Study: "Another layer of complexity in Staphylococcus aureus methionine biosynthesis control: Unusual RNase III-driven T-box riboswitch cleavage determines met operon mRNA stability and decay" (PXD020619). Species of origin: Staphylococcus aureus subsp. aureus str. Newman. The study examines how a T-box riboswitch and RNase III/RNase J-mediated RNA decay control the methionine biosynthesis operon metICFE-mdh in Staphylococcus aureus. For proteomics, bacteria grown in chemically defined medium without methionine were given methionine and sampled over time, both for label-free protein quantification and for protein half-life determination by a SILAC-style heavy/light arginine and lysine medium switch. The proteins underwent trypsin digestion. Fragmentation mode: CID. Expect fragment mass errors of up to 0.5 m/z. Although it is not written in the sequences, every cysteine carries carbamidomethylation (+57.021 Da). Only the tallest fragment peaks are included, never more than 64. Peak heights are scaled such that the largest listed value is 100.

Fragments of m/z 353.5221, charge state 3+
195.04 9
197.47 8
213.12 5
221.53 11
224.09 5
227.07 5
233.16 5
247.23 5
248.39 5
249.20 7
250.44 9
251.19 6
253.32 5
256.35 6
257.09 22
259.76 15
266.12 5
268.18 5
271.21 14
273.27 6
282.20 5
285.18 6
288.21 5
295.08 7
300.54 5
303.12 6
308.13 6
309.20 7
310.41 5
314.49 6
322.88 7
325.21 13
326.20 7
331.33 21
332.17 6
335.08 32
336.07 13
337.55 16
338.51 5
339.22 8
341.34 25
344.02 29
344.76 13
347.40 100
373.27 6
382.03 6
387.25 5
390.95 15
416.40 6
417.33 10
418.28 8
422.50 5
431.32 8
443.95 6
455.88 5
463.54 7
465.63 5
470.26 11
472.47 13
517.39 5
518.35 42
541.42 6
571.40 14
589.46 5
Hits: {"SK[Label:13C(6)15N(2)]DMASYLK[Label:13C(6)15N(2)]": 0.98}
Mods: a heavy SILAC label on K2 and a heavy SILAC label on K9; Calculated mass: 1057.5449 Da; Bonds covered: 6 of 8; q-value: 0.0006; Precursor neutral mass: 1057.544 Da
Interpreted peaks: [(347.40, "prec-H2O+++"), (518.35, "y4"), (259.76, "y4++"), (271.21, "b5++"), (470.26, "b4"), (339.22, "b3"), (431.32, "y3"), (541.42, "b5"), (589.46, "y5"), (224.09, "b2"), (268.18, "y2")]